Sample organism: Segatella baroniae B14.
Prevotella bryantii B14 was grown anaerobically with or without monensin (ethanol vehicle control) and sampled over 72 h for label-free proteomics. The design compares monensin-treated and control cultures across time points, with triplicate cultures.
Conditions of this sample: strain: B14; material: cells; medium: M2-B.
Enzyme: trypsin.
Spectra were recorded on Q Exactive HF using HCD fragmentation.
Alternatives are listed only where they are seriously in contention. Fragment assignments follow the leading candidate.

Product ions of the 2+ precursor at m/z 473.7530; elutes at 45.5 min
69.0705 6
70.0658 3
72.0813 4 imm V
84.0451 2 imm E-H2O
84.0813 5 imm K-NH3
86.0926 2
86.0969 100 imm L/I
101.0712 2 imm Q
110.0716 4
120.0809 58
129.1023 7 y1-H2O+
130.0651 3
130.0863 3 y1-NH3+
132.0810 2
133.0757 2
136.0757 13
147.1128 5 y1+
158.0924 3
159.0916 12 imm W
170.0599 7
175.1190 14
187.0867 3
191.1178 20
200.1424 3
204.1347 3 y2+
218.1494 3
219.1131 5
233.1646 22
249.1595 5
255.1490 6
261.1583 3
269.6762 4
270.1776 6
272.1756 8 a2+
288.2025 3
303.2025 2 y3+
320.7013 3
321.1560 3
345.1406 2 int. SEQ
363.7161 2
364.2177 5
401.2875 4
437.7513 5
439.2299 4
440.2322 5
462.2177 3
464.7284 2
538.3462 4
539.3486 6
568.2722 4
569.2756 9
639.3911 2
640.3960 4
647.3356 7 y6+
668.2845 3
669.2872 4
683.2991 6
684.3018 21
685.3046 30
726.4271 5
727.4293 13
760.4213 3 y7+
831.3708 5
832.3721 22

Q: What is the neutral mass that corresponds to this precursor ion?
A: 945.491 Da, found by subtracting 1.00728 from the m/z and multiplying the difference by 2.

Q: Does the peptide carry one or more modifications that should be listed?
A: No, there is none to report.

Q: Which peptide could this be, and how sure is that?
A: WLSEQVGK - 0.99

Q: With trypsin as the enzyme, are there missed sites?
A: No site was missed.

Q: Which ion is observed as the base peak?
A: That's imm L/I at m/z 86.0969, in other words the immonium ion of leucine or isoleucine.

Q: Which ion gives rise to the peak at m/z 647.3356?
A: The annotation at m/z 647.3356 is y6+, which stands for the last 6 residues (SEQVGK), charge 1+.

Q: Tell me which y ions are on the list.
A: y1, y2, y3, y6 and y7.